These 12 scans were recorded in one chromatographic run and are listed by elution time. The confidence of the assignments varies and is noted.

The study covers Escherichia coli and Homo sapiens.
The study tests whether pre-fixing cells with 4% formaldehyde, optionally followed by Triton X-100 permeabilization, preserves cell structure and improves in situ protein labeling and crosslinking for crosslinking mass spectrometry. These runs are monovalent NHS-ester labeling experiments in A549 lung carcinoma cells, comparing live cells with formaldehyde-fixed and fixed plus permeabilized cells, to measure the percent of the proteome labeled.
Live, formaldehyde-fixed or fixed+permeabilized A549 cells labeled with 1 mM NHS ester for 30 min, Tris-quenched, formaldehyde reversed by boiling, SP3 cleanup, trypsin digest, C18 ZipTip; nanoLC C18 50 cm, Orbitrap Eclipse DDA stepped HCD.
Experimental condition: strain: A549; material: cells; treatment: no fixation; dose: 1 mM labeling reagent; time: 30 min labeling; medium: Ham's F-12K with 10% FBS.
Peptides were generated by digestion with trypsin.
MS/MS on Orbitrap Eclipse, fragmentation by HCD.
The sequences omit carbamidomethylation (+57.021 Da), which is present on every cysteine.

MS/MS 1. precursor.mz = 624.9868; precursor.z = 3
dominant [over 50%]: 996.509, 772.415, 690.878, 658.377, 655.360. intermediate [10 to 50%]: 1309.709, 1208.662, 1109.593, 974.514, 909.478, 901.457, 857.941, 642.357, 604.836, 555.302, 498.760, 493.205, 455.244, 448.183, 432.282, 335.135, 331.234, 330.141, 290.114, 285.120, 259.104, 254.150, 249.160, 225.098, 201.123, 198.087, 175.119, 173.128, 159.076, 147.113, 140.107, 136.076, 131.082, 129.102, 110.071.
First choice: ASGNYATVISHNPETK[Propionyl]K
How sure: 90%
Elemental formula: C81H129N23O28 | Precursor error: +0.4 ppm | Precursor neutral mass: 1871.939 Da
Ion assignments: 147.113 is y1; 331.234 is y2; 432.282 is y3; 658.377 is y5; 772.415 is y6; 909.478 is y7; 455.244 is y7(2+); 996.509 is y8; 498.760 is y8(2+); 1109.593 is y9; 555.302 is y9(2+); 1208.662 is y10; 604.836 is y10(2+); 1309.709 is y11; 655.360 is y11(2+); 690.878 is y12(2+); 857.941 is y15(2+); 901.457 is y16(2+); 159.076 is b2; 330.141 is b4; 493.205 is b5; 129.102 is y1-H2O; 198.087 is b3-H2O; 131.082 is a2; 173.128 is internal-TV-CO; 201.123 is internal-TV; 225.098 is internal-SH; 259.104 is internal-SGN; 335.135 is internal-GNY; 110.071 is immonium H; 136.076 is immonium Y

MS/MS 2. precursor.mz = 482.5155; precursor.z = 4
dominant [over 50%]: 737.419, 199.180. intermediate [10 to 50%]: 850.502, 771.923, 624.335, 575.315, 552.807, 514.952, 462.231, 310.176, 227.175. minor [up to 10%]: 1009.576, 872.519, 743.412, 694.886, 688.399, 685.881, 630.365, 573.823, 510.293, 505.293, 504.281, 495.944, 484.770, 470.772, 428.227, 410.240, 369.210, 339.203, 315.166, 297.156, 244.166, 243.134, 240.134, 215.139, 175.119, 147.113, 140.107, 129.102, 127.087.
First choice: EGVVGPELHHK[Propionyl]LLSAER
How sure: 90%
Elemental formula: C85H139N25O26 | Precursor error: +0.3 ppm | Precursor neutral mass: 1926.033 Da
Ion assignments: 175.119 is y1; 462.231 is y4; 575.315 is y5; 688.399 is y6; 872.519 is y7; 1009.576 is y8; 505.293 is y8(2+); 573.823 is y9(2+); 630.365 is y10(2+); 694.886 is y11(2+); 743.412 is y12(2+); 495.944 is y12(3+); 771.923 is y13(2+); 514.952 is y13(3+); 685.881 is y11-H2O(2+)

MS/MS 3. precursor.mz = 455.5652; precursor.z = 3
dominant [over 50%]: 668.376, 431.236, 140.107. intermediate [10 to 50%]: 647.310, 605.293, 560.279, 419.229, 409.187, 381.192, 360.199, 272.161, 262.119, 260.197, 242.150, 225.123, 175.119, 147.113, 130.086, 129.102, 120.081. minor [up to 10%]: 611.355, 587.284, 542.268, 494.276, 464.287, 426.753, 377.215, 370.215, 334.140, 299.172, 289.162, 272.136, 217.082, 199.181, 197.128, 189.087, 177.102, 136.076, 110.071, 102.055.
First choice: SK[Propionyl]FADLSEAANR
How sure: 90%
Elemental formula: C58H93N17O21 | Precursor error: +0.4 ppm | Precursor neutral mass: 1363.674 Da
Ion assignments: 175.119 is y1; 289.162 is y2; 360.199 is y3; 431.236 is y4; 560.279 is y5; 647.310 is y6; 272.161 is b2; 419.229 is b3; 605.293 is b5; 272.136 is y2-NH3; 542.268 is y5-H2O; 587.284 is b5-H2O; 334.140 is internal-FAD; 102.055 is immonium E; 120.081 is immonium F

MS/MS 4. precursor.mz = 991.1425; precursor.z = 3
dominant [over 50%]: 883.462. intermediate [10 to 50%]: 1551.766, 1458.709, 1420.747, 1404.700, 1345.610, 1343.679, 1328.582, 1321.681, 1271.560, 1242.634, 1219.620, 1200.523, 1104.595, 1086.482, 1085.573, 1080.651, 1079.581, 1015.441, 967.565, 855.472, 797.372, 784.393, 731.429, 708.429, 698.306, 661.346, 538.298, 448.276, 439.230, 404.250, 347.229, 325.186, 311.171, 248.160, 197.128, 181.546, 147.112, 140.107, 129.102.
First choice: HYGPGWVSMANAGK[Propionyl]DTN[Deamidated]GSQFFITTVK picked at isotope +1
How sure: 35%
Also possible: anything else [65%]
Precursor neutral mass: 2970.406 Da (M+1 peak)
Ion assignments: 147.112 is y1; 347.229 is y3; 448.276 is y4; 708.429 is y6; 1242.634 is y11; 1343.679 is y12; 1458.709 is y13; 698.306 is b6; 797.372 is b7; 1015.441 is b9; 1086.482 is b10; 1200.523 is b11; 1271.560 is b12; 1328.582 is b13; 129.102 is y1-H2O

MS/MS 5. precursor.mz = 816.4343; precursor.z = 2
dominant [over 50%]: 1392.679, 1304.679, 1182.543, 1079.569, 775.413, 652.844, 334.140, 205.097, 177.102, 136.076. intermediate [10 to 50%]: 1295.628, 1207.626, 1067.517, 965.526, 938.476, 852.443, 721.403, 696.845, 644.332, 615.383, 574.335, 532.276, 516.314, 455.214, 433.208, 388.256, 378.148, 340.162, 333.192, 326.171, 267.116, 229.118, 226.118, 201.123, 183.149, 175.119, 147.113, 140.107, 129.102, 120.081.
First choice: LDVPQNLMFGK[Propionyl]WK
How sure: 90%
Elemental formula: C77H118N18O19S | Precursor error: -0.1 ppm | Precursor neutral mass: 1630.854 Da
Ion assignments: 147.113 is y1; 333.192 is y2; 574.335 is y4; 721.403 is y5; 852.443 is y6; 965.526 is y7; 1079.569 is y8; 1207.626 is y9; 1304.679 is y10; 652.844 is y10(2+); 229.118 is b2; 129.102 is y1-H2O; 644.332 is y10-NH3(2+); 201.123 is a2; 340.162 is internal-PQN; 120.081 is immonium F

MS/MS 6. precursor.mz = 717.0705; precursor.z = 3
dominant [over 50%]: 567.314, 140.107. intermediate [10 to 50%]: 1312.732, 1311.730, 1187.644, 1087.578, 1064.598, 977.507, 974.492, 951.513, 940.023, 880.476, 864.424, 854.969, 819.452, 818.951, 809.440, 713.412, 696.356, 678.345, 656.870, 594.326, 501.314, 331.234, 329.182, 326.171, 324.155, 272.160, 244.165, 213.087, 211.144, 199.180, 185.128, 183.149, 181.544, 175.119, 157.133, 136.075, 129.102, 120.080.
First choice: SK[Propionyl]GLAPDLPEDLYHLIK[Propionyl]K
How sure: 35%
Also possible: anything else [65%]
Precursor neutral mass: 2148.190 Da
Ion assignments: 331.234 is y2; 1311.730 is y10; 818.951 is y13(2+); 272.160 is b2; 329.182 is b3; 129.102 is y1-H2O; 244.165 is a2; 136.075 is immonium Y

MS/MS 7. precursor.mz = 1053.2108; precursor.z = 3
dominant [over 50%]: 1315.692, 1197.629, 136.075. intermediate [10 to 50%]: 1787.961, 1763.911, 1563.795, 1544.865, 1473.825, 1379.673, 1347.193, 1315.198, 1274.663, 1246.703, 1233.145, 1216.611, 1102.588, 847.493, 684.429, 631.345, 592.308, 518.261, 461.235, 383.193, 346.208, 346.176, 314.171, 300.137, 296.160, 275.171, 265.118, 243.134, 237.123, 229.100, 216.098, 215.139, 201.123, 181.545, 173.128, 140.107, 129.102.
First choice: VTYTPMAPGSYLISIK[Propionyl]YGGPYHIGGSPFK
How sure: 40%
Also possible: anything else [60%]
Precursor neutral mass: 3156.611 Da
Ion assignments: 592.308 is y6; 1216.611 is y12; 1379.673 is y13; 1563.795 is y14; 1763.911 is y16; 1197.629 is y22(2+); 1233.145 is y23(2+); 1347.193 is y25(2+); 201.123 is b2; 129.102 is y1-H2O; 461.235 is y4-NH3; 518.261 is y5-NH3; 346.176 is b3-H2O; 173.128 is a2; 229.100 is internal-PM; 237.123 is internal-TY-CO; 265.118 is internal-TY; 300.137 is internal-PMA; 631.345 is internal-PGSYLI; 136.075 is immonium Y

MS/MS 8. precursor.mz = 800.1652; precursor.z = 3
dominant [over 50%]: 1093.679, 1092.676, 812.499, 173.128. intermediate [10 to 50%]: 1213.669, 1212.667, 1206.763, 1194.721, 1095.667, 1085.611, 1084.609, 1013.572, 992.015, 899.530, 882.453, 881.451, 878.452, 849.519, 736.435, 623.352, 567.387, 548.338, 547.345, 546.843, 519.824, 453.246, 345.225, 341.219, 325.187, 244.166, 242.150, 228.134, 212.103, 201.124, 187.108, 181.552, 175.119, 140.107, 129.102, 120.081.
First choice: LLGK[Propionyl]VTIAQGGVLPNIQAVLLPK
How sure: 35%
Also possible: anything else [65%]
Precursor neutral mass: 2397.474 Da
Ion assignments: 244.166 is y2; 1092.676 is y10; 546.843 is y10(2+); 567.387 is b5; 129.102 is y1-H2O

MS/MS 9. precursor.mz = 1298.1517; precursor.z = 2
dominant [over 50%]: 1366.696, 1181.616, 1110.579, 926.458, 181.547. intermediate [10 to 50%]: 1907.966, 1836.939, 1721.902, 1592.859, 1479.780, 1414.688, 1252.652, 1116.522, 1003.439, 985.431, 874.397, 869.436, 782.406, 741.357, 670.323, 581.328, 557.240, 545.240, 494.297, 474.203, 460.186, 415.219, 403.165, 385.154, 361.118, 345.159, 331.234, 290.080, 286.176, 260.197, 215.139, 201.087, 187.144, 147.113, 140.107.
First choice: TIAECLADELINAAK[Propionyl]GSSNSYAIK
How sure: 90%
Elemental formula: C111H183N29O40S | Precursor error: -0.4 ppm | Precursor neutral mass: 2594.289 Da
Ion assignments: 147.113 is y1; 260.197 is y2; 331.234 is y3; 494.297 is y4; 581.328 is y5; 782.406 is y7; 869.436 is y8; 926.458 is y9; 1110.579 is y10; 1181.616 is y11; 1252.652 is y12; 1366.696 is y13; 1479.780 is y14; 1592.859 is y15; 1721.902 is y16; 1836.939 is y17; 1907.966 is y18; 215.139 is b2; 286.176 is b3; 415.219 is b4; 874.397 is b8; 1003.439 is b9; 1116.522 is b10; 1414.688 is b13; 557.240 is b5-H2O; 670.323 is b6-H2O; 741.357 is b7-H2O; 985.431 is b9-H2O; 187.144 is a2; 201.087 is internal-AE; 290.080 is internal-EC; 345.159 is internal-CLA; 361.118 is internal-AEC; 385.154 is internal-ECL-H2O; 403.165 is internal-ECL; 460.186 is internal-CLAD; 474.203 is internal-IAEC

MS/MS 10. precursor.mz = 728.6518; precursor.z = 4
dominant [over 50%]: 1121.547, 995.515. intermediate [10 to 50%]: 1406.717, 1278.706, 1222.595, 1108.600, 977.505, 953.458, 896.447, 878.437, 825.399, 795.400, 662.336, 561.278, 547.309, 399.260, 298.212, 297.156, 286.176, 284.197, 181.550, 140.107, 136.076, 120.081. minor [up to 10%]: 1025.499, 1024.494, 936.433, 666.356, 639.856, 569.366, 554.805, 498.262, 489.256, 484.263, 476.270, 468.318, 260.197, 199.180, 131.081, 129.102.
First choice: SALSGHLETVILGLLK[Propionyl]TPAQYDASELK picked at isotope +1
How sure: 90%
Elemental formula: C131H216N32O42 | Precursor neutral mass: 2910.578 Da (M+1 peak)
Ion assignments: 260.197 is y2; 476.270 is y4; 547.309 is y5; 662.336 is y6; 825.399 is y7; 953.458 is y8; 1024.494 is y9; 1121.547 is y10; 561.278 is y10(2+); 1222.595 is y11; 1406.717 is y12; 666.356 is b7; 795.400 is b8; 896.447 is b9; 995.515 is b10; 498.262 is b10(2+); 1108.600 is b11; 554.805 is b11(2+); 1278.706 is b13; 639.856 is b13(2+); 129.102 is y1-H2O; 936.433 is y8-NH3; 878.437 is b9-H2O; 977.505 is b10-H2O; 489.256 is b10-H2O(2+); 131.081 is a2; 284.197 is internal-ILG; 286.176 is internal-K[Propionyl]T; 297.156 is internal-PAQ; 298.212 is internal-LK[Propionyl]; 399.260 is internal-LK[Propionyl]T; 468.318 is internal-GLLK[Propionyl]; 136.076 is immonium Y; 1025.499 is y9 isotope

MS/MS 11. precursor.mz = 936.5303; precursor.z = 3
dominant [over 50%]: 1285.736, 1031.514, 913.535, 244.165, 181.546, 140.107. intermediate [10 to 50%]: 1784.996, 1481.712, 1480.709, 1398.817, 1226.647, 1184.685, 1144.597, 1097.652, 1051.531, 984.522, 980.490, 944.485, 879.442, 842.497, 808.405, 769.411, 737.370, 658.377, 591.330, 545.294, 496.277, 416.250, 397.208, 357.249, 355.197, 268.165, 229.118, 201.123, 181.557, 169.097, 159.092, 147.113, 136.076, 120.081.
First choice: VEPAVSSVVNSIQVLTSK[Propionyl]AAILETAPK
How sure: 90%
Elemental formula: C125H215N31O41 | Precursor error: -0.0 ppm | Precursor neutral mass: 2806.569 Da
Ion assignments: 147.113 is y1; 244.165 is y2; 416.250 is y4; 545.294 is y5; 658.377 is y6; 842.497 is y8; 913.535 is y9; 1097.652 is y10; 1184.685 is y11; 1285.736 is y12; 1398.817 is y13; 229.118 is b2; 397.208 is b4; 496.277 is b5; 769.411 is b8; 201.123 is a2; 169.097 is internal-PA; 268.165 is internal-PAV; 355.197 is internal-PAVS

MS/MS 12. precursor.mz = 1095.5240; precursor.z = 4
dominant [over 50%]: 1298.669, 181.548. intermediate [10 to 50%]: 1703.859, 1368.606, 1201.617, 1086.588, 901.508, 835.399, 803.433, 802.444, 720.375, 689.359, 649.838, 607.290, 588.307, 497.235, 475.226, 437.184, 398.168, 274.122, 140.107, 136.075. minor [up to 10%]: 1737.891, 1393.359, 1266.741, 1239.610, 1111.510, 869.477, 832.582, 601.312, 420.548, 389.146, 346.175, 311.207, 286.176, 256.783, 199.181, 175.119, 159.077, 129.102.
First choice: LCYVALDFEQEMATAASSSSLEK[Propionyl]SYELPDGQVITIGNER picked at isotope +1
How sure: 40%
Also possible: anything else [60%]
Precursor neutral mass: 4378.067 Da (M+1 peak)
Ion assignments: 175.119 is y1; 475.226 is y4; 588.307 is y5; 689.359 is y6; 802.444 is y7; 901.508 is y8; 1086.588 is y10; 1201.617 is y11; 601.312 is y11(2+); 1298.669 is y12; 649.838 is y12(2+); 1703.859 is y15; 1239.610 is y22(2+); 274.122 is b2; 437.184 is b3; 607.290 is b5; 720.375 is b6; 835.399 is b7; 1111.510 is b9; 1368.606 is b11; 159.077 is internal-AS; 389.146 is internal-QEM; 398.168 is internal-PDGQ; 497.235 is internal-PDGQV; 136.075 is immonium Y